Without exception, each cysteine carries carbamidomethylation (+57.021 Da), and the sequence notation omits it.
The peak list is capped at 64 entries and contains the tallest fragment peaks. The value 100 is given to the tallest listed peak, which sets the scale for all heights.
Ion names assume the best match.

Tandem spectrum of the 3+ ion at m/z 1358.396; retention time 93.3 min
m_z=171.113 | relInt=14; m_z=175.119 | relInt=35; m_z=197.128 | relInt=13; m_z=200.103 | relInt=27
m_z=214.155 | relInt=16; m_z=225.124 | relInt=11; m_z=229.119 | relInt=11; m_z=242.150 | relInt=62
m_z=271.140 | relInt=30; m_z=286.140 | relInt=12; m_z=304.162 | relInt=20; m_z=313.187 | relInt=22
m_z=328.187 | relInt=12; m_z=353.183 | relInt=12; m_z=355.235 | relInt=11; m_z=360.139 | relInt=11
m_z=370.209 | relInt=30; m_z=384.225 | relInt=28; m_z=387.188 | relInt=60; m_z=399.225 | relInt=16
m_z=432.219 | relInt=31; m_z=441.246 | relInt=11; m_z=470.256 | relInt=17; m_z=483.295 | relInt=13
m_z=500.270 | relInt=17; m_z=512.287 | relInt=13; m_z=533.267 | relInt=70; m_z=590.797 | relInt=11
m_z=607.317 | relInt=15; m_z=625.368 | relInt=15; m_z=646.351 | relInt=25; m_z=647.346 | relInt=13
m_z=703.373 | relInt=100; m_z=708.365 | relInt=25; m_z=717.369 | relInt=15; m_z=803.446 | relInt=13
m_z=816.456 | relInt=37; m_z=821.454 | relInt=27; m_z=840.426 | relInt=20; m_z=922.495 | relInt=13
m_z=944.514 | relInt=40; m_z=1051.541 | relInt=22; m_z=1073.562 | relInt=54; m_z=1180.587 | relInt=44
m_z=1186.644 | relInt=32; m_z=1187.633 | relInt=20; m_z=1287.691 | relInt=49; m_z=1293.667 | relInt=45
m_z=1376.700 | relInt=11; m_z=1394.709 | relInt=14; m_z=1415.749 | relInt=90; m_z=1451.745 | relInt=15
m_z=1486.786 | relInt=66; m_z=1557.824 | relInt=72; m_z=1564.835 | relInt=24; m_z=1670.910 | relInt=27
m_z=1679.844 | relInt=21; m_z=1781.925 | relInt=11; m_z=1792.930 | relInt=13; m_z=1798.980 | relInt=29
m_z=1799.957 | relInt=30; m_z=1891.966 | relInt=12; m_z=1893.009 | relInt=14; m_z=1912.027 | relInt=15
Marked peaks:
- y1 +R, 175.12
- y2 +E, 304.16
- y3 +Q, 432.22
- y4 +T, 533.27
- y5 +L, 646.35
- y6 +G, 703.37
- y7 +L, 816.46
- y8 +Q, 944.51
- y9 +E, 1073.56
- y10 +L, 1186.64
- y11 +T, 1287.69
- y13 +GA, 1415.75
- y14 +A, 1486.79
- y15 +A, 1557.82
- y16 +I, 1670.91
- y17 +Q, 1798.98
- y18 +I, 1912.03
- b2 +IQ, 242.15
- b4 +VE, 470.26
- b5 +H, 607.32
- b6 +T, 708.37
- b7 +I, 821.45
- b8 +T, 922.50
- b9 +E, 1051.54
- b10 +E, 1180.59
- b10++, 590.80
- b11 +I, 1293.67
- b11++, 647.35
- b12 +T, 1394.71
- b13 +G, 1451.75
- b14 +I, 1564.84
- b15 +D, 1679.84
- b15++, 840.43
- b16 +I, 1792.93
- y17-NH3, 1781.93
- b2-NH3, 225.12
- b7-H2O, 803.45
- b12-H2O, 1376.70
- b13-H2O++, 717.37
- a2, 214.16
- int GI, 171.11
- int AQ, 200.10
- int VE, 229.12
- int AAQ, 271.14
- int GID, 286.14
- int AQI, 313.19
- int DIV, 328.19
- int IQI, 355.24
- int TEE, 360.14
- int QIQ, 370.21
- int AAQI, 384.23
- int TGID, 387.19
- int GIDI, 399.23
- int AQIQ, 441.25
- int QIQI, 483.30
ID: IQVEHTITEEITGIDIVAAQIQIAAGATLEQLGLTQER, probability 99%
PTMs: none | Share of listed intensity explained: 92% | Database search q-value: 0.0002 | Protein: Pyruvate carboxylase (AFUB_064810, B0Y5W4) | Location: 336-373 | Species: Aspergillus fumigatus | Measured neutral mass: 4072.166 Da | Order not shown by the fragments: I1-Q2, V3-E4, V17-Q20, G26-A27

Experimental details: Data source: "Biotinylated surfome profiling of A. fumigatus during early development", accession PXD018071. Species: Aspergillus fumigatus CEA10. Sample conditions: strain: CEA10; extract: SDS buffer extract. Protease for the digest: trypsin. Mass spectrometer used: Q Exactive HF.